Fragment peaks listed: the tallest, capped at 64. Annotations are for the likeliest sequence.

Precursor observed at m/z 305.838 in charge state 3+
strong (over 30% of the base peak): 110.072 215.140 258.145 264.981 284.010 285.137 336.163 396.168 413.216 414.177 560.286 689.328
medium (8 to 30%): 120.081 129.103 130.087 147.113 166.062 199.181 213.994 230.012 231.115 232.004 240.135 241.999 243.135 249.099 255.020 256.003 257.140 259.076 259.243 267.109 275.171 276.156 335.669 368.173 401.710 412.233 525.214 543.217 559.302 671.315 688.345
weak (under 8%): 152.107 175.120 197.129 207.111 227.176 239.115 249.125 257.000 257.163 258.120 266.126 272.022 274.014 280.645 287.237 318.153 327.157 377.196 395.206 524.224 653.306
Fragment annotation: 110.072 -> immonium H, 120.081 -> immonium F, 129.103 -> y1-H2O, 130.087 -> y1-NH3, 147.113 -> y1, 199.181 -> a2, 207.111 -> y3^2, 227.176 -> b2, 258.145 -> y2-H2O, 276.156 -> y2, 280.645 -> y4^2, 336.163 -> y5-H2O^2, 395.206 -> y3-H2O, 396.168 -> internal-EFH-H2O, 401.710 -> y6^2, 413.216 -> y3, 414.177 -> internal-EFH, 560.286 -> y4, 671.315 -> y5-H2O, 689.328 -> y5
Putative peptide: ILEFHQ[+0.9840]K - near certain
Modified residues: deamidation on Q6 | Backbone bonds with an ion: 6 of 6 | Residues the ladder does not order: none

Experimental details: organism=Homo sapiens. Proteolysis: trypsin. The spectra were recorded with HCD fragmentation.